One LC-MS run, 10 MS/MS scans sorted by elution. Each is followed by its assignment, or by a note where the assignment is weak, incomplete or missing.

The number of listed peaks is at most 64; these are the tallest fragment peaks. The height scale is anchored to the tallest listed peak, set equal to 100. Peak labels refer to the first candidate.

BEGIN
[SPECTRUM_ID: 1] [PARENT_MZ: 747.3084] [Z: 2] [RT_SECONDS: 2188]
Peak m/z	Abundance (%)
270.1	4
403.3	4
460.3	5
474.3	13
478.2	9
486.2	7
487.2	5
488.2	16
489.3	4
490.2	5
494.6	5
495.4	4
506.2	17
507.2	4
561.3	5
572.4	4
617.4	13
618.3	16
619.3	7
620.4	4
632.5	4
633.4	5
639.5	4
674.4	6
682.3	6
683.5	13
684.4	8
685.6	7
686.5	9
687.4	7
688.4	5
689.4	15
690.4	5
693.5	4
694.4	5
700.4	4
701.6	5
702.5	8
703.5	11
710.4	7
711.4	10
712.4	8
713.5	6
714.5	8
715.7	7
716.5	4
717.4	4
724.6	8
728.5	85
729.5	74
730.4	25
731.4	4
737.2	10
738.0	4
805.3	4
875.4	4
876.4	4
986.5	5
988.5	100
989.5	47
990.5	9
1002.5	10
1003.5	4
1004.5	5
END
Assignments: 474.3 y4 | 561.3 y5 +S | 618.3 y6 +G | 689.4 y7 +A | 875.4 y9 +GE | 988.5 y10 +P(ox) | 506.2 b5 | 805.3 b8 +P(ox)GE | 488.2 b5-H2O | 1002.5 b11-H2O | 478.2 a5 | 489.3 b5-H2O isotope | 507.2 b5 isotope | 690.4 y7 isotope | 989.5 y10 isotope | 1003.5 b11-H2O isotope
Proposed sequence: GP(ox)DGYP(ox)GEAGSP(ox)GER
Match probability: 35%

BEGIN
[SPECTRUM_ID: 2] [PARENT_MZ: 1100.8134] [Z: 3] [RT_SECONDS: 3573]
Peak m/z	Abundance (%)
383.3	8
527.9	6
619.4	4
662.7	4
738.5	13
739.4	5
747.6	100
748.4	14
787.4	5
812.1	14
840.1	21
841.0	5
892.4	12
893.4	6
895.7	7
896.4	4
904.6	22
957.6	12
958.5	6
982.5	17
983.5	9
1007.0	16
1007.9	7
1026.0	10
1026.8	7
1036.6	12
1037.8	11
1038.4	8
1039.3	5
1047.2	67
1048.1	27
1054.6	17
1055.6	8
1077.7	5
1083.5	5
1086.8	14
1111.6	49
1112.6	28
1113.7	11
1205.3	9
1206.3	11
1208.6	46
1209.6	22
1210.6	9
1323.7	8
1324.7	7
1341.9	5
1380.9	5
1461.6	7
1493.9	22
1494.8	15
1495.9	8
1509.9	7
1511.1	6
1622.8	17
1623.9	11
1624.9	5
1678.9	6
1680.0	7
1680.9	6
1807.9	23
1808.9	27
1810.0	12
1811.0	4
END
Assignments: 619.4 y6 | 787.4 y8 +PA | 957.6 y10 +P(ox)G | 1054.6 y11 +P | 527.9 y11^2+ | 1111.6 y12 +G | 1323.7 y14 +PD | 662.7 y14^2+ | 1380.9 y15 +G | 1493.9 y16 +P(ox) | 747.6 y16^2+ | 1678.9 y18 +GQ | 840.1 y18^2+ | 1047.2 y22^2+ | 1509.9 y32^2+ | 1007.0 y32^3+ | 1026.0 y33^3+ +G | 1208.6 b14 | 1622.8 b18 | 812.1 b18^2+ | 1807.9 b20 +GQ | 904.6 b20^2+ | 1341.9 b30^2+ | 895.7 b20-H2O^2+ | 1086.8 b24-H2O^2+ | 1036.6 b12 or y11-H2O | 958.5 y10 isotope | 1055.6 y11 isotope | 1112.6 y12 isotope | 1209.6 b14 isotope | 1324.7 y14 isotope | 1494.8 y16 isotope | 1623.9 b18 isotope | 1680.0 y18 isotope | 1808.9 b20 isotope
Proposed sequence: GPAGP(ox)P(ox)GGP(ox)GDKGDP(ox)GEDGQP(ox)GPDGPP(ox)GPAGTTGQR
Match probability: 25%
Other contenders: GP(ox)AGPP(ox)GGP(ox)GDKGDP(ox)GEDGQP(ox)GPDGPP(ox)GPAGTTGQR (10%)
The doubt is over which residue is modified.

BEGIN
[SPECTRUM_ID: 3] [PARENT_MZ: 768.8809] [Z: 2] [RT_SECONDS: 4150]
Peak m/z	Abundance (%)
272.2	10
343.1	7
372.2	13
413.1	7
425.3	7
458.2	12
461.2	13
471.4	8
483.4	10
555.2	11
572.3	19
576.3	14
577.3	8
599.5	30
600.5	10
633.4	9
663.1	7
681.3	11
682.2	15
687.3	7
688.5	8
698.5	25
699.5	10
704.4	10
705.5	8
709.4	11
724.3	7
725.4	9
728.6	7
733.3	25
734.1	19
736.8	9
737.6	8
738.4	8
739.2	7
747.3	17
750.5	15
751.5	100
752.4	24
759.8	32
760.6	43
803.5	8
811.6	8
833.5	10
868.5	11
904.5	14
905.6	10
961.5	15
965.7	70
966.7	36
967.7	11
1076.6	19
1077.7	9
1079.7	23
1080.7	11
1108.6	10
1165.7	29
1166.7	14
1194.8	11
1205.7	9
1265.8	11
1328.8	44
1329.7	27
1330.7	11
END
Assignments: 471.4 y4 | 599.5 y5 +Q | 698.5 y6 +V | 811.6 y7 +L | 868.5 y8 +G | 965.7 y9 +P | 483.4 y9^2+ | 1079.7 y10 +N | 1194.8 y11 +D | 1265.8 y12 +A | 633.4 y12^2+ | 682.2 y13^2+ +P | 343.1 b3 +C(pam)PA | 458.2 b4 +D | 572.3 b5 +N | 555.2 b5-NH3 | 709.4 b7-NH3 | 272.2 b2 or y2 | 759.8 p-H2O^2+ | 600.5 y5 isotope | 699.5 y6 isotope | 966.7 y9 isotope | 1080.7 y10 isotope
Proposed sequence: C(pam)PADNPGLVQAQPR
Match probability: 90%
Elemental formula: C64H105N21O21S; Calculated monoisotopic mass: 1535.7515 Da; Order not fixed by the main ion series: A11-R14

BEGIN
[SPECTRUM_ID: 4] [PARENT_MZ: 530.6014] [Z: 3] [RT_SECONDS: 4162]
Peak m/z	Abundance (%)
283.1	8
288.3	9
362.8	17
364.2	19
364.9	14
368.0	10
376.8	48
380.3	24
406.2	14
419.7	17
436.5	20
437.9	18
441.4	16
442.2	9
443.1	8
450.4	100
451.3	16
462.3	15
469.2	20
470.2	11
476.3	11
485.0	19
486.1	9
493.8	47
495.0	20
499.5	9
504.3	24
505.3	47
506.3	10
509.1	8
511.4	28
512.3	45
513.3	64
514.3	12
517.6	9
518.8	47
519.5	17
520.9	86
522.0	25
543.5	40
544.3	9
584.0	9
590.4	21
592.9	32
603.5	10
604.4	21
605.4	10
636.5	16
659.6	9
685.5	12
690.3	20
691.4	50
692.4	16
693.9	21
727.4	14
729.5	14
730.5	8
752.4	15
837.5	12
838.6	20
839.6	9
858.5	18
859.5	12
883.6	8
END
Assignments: 406.2 y4 | 505.3 y5 +V | 604.4 y6 +V | 691.4 y7 +S | 838.6 y8 +F | 419.7 y8^2+ | 752.4 b7 | 376.8 b7^2+ | 450.4 b8^2+ +F | 493.8 b9^2+ +S | 543.5 b10^2+ +V | 592.9 b11^2+ +V | 636.5 b12^2+ +S | 693.9 b13^2+ +N(deam) | 506.3 y5 isotope | 692.4 y7 isotope | 839.6 y8 isotope
Proposed sequence: KDHSGQVFSVVSN(deam)GK
Match probability: 99%
Elemental formula: C68H108N20O24; Calculated monoisotopic mass: 1588.7845 Da; Order not fixed by the main ion series: K1-V7, G14-K15

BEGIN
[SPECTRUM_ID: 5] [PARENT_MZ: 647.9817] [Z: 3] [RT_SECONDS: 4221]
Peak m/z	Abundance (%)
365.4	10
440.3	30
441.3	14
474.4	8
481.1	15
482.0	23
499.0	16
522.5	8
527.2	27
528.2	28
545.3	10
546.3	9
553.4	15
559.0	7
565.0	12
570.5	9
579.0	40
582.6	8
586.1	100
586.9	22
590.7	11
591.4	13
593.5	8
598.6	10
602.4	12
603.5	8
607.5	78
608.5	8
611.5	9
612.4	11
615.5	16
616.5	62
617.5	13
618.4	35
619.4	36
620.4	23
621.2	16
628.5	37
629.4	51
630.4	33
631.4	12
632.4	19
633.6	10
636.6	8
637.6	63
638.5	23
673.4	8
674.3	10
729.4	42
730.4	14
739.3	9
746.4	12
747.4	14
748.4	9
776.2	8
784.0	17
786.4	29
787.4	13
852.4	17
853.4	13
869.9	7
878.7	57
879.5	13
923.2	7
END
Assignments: 632.4 y6 | 729.4 y7 +P | 786.4 y8 +G | 499.0 y10^2+ +PI | 878.7 y18^2+ | 586.1 y18^3+ | 629.4 y19^3+ +E | 522.5 b11^2+ | 579.0 b12^2+ +I | 607.5 b13^2+ +G | 582.6 y12-H2O^2+ | 591.4 b6 or y12^2+ | 633.6 y6 isotope | 730.4 y7 isotope | 787.4 y8 isotope
Proposed sequence: GEP(ox)GPHGIQGPIGPP(ox)GEEGK
Match probability: 35%

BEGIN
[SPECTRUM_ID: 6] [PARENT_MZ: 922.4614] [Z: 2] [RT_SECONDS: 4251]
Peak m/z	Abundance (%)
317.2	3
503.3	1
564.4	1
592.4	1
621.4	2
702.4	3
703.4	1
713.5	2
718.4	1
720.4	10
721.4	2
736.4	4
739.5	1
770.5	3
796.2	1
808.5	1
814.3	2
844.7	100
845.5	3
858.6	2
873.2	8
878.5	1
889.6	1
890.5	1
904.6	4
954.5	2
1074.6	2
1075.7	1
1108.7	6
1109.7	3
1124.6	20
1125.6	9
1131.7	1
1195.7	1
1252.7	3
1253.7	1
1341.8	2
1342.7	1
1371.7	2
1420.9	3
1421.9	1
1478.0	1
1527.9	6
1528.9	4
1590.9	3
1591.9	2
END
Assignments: 317.2 y3 +P(ox)GK | 713.5 y7 | 770.5 y8 +G | 1124.6 y12 | 1252.7 y14 +GA | 1420.9 y16 +PA | 1590.9 y18 +P(ox)G | 844.7 y19^2+ +P | 873.2 y20^2+ +G | 720.4 b9 | 890.5 b11 +P(ox)G | 1074.6 b13 +P(ox)A | 1131.7 b14 +G | 1341.8 b16 +PL | 1527.9 b18 +GE | 702.4 b9-H2O | 703.4 b9-H2O isotope | 721.4 b9 isotope | 1075.7 b13 isotope | 1125.6 y12 isotope | 1253.7 y14 isotope | 1342.7 b16 isotope | 1421.9 y16 isotope | 1528.9 b18 isotope | 1591.9 y18 isotope
Proposed sequence: VGPP(ox)GPAGAP(ox)GP(ox)AGPLGEP(ox)GK
Match probability: 75%

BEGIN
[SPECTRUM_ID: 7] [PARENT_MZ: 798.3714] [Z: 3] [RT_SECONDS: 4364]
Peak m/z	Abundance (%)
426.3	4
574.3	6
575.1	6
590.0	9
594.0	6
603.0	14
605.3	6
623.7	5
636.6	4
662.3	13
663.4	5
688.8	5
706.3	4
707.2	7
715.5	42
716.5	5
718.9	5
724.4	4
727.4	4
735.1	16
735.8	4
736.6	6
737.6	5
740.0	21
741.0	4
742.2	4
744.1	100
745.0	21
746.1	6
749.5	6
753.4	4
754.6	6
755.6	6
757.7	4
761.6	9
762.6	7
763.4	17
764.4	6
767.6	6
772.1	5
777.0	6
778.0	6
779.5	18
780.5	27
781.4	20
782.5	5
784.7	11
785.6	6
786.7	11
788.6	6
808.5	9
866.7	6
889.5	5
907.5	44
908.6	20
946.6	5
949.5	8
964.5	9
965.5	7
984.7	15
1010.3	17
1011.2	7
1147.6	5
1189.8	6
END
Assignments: 605.3 y5 | 662.3 y6 +G | 763.4 y7 +T | 949.5 y9 +GE | 1147.6 y11 +PT | 603.0 y12^2+ +G | 715.5 y14^2+ +PQ | 744.1 y15^2+ +G | 984.7 y20^2+ | 426.3 b5 | 808.5 b9 | 907.5 b10 +V | 964.5 b11 +G | 1189.8 b13 +PQ | 735.1 y15-H2O^2+ | 889.5 b10-H2O | 946.6 b11-H2O | 780.5 a9 | 764.4 y7 isotope | 908.6 b10 isotope | 965.5 b11 isotope
Proposed sequence: TGPP(ox)GP(ox)P(ox)GVVGPQGPTGETGPM(ox)GER
Match probability: 20%
Other contenders: TGPP(ox)GP(ox)P(ox)GVVGPQGPTGETGP(ox)MGER (10%)
The doubt is over which residue is modified.

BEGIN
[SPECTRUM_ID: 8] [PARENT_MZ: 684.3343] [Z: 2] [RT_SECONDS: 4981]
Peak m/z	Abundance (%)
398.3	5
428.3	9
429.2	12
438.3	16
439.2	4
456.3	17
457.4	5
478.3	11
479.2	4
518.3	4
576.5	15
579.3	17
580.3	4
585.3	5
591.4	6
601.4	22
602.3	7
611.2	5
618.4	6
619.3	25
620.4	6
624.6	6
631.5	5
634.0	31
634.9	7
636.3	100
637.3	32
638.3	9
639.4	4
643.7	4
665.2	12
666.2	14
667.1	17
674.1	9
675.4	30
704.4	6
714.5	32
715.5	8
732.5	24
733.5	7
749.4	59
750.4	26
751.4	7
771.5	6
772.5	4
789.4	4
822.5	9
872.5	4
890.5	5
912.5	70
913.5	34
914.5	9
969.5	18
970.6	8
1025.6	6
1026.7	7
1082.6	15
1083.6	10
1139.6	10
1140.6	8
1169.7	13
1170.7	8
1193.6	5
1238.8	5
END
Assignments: 478.3 y3 +C(cam)E(me)R | 579.3 y4 +T | 636.3 y5 +G | 749.4 y6 +L | 912.5 y7 +Y | 1025.6 y8 +L | 1082.6 y9 +G | 1169.7 y10 +S | 585.3 y10^2+ | 634.0 y11^2+ +P | 456.3 b5 | 619.3 b6 +Y | 732.5 b7 +L | 789.4 b8 +G | 890.5 b9 +T | 1193.6 b11 +C(cam)E(me) | 576.5 y10-H2O^2+ | 438.3 b5-H2O | 601.4 b6-H2O | 714.5 b7-H2O | 771.5 b8-H2O | 872.5 b9-H2O | 428.3 a5 | 591.4 a6 | 704.4 a7 | 675.4 p-H2O^2+ | 457.4 b5 isotope | 479.2 y3 isotope | 580.3 y4 isotope | 602.3 b6-H2O isotope | 620.4 b6 isotope | 637.3 y5 isotope | 715.5 b7-H2O isotope | 733.5 b7 isotope | 750.4 y6 isotope | 913.5 y7 isotope | 1083.6 y9 isotope | 1170.7 y10 isotope
Proposed sequence: TPSGLYLGTC(cam)E(me)R
Match probability: 85%
Elemental formula: C58H94N16O20S; Calculated monoisotopic mass: 1366.6551 Da; Order not fixed by the main ion series: C10-E11

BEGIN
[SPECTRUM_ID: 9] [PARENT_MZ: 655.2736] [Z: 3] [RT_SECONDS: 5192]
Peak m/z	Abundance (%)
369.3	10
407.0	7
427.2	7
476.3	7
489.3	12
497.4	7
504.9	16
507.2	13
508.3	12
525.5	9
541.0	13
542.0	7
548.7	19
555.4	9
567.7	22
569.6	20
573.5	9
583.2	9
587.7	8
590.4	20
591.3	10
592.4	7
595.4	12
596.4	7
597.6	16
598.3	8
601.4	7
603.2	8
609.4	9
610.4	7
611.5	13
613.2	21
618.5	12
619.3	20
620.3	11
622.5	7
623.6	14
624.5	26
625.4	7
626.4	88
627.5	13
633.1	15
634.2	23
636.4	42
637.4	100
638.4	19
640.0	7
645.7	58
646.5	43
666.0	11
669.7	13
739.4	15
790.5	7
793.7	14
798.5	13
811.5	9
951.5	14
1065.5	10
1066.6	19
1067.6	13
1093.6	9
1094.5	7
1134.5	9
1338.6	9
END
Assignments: -
Proposed sequence: none found

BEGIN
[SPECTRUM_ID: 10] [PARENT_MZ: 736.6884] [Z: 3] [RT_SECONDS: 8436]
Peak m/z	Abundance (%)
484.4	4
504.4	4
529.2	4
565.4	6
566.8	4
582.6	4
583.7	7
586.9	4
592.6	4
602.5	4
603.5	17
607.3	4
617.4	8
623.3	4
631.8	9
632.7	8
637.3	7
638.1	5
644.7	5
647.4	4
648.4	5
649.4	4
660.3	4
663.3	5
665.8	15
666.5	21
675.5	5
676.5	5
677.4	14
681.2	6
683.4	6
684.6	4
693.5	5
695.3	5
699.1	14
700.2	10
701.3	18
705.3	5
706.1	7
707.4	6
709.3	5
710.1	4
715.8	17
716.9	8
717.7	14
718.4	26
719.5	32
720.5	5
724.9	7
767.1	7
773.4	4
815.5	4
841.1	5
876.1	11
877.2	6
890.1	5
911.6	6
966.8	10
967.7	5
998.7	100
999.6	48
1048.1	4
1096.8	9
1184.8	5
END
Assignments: 677.4 y6 | 631.8 y10^2+ | 876.1 y14^2+ | 911.6 y15^2+ +A | 998.7 y17^2+ +SS | 1048.1 y18^2+ +V | 699.1 y18^3+ | 718.4 b7
Proposed sequence: IVSSAMEP(ox)DREYHFGQAVR
Match probability: 35%

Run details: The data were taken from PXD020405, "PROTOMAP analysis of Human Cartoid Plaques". Species of origin: Homo sapiens. Sample details: material: carotid atherosclerotic plaque tissue; clinical group: carotid atherosclerosis; method: SDS-PAGE in-gel tryptic digest, label-free LC-MS/MS; fraction: gel band 3. Enzyme used for proteolysis: trypsin. The technique used to fragment the peptides was CID. Low-resolution MS/MS; allow 0.5 m/z on fragment masses.